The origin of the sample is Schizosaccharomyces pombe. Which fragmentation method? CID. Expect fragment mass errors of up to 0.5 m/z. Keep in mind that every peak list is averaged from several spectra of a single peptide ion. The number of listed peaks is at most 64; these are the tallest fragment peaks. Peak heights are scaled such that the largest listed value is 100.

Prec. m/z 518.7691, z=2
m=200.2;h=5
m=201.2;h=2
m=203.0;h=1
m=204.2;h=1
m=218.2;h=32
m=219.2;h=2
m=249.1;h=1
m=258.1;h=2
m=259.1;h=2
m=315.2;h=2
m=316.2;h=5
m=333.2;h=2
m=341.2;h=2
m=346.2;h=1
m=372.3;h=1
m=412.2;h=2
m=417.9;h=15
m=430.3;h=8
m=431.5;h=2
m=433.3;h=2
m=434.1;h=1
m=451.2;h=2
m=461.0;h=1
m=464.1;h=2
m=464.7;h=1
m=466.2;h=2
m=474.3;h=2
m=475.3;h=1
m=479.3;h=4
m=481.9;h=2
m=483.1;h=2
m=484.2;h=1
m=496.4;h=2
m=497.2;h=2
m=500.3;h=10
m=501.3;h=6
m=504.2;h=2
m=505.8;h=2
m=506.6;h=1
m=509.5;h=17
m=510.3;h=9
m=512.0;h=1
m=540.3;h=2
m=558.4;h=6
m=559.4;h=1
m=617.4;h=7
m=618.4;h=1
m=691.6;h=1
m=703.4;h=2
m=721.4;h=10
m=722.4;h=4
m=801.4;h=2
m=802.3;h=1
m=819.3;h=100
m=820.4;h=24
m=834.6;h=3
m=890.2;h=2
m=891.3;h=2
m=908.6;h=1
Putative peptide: SDLYKPDAK
Certainty: confident, 99%
Modified residues: none
Elemental formula: C46H73N11O16
Calculated mass: 1035.5237 Da
Explained intensity: 72%
Backbone bonds with an ion: 5 of 8
Residues the ladder does not order: S1-D2, P6-D7, A8-K9
Identified fragments: y2 at 218.2; y4 at 430.3; y5 at 558.4; y6 at 721.4; y7 at 834.6; y7 2+ at 417.9; b4 at 479.3; b7 at 819.3; y2-H2O at 200.2; y4-H2O at 412.2; y6-H2O at 703.4; b7-H2O at 801.4; a4 at 451.2; prec-H2O 2+ at 509.5; y5 isotope at 559.4; y6 isotope at 722.4; b7-H2O isotope at 802.3; b7 isotope at 820.4